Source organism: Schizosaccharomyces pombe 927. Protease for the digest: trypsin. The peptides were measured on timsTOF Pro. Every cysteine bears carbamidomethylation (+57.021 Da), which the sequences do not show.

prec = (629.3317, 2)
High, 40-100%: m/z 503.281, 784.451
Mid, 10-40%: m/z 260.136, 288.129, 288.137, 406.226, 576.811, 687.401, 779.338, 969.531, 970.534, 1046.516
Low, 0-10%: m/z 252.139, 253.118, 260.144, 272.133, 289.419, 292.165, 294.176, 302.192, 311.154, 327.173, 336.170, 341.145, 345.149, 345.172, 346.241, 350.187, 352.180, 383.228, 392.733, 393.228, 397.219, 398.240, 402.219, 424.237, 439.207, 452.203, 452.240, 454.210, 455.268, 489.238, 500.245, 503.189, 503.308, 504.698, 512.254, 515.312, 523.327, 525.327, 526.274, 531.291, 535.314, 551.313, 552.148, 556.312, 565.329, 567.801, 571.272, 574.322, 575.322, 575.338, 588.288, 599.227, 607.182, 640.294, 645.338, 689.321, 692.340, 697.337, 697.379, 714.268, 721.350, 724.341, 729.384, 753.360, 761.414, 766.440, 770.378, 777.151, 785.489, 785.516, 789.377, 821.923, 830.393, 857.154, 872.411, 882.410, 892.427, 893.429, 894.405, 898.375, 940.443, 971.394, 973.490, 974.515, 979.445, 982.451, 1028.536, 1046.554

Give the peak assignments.
784.451 y8
503.281 y5
288.137 b2
970.534 y9
260.136 a2
687.401 y7
406.226 y4
574.322 y6
556.312 y6-H2O
766.440 y8-H2O
392.733 y8^2+
383.228 internal LAPT
571.272 b4

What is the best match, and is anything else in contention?
TWWPLAPTASK 0.99